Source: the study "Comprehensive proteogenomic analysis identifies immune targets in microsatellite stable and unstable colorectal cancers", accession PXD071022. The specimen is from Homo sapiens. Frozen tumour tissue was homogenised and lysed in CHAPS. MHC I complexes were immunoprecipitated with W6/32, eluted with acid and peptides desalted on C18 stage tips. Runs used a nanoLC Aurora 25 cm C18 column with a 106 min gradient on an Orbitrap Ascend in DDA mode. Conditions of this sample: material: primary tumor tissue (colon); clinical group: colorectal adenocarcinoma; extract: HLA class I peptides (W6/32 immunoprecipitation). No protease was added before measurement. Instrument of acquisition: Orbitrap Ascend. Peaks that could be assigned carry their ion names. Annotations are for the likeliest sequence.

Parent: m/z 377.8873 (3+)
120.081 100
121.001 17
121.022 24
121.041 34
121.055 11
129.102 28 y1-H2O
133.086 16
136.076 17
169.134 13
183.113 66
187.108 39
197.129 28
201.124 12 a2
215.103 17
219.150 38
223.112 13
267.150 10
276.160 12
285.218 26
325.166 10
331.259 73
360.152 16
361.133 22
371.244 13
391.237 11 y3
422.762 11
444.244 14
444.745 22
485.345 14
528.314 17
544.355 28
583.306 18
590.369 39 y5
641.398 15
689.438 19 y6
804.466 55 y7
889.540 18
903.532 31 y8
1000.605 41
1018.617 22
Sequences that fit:
1) EVVDVAKLMK (high)
Molecular formula: C50H90N12O15S | Monoisotopic mass: 1130.6369 Da | Precursor mass error: +2.8 ppm | Cleavages seen: 5 of 9 | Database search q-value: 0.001 | Protein match: Unconventional myosin-X (MYO10, Q9HD67) | Location: 2025-2034 | Neutral mass: 1130.640 Da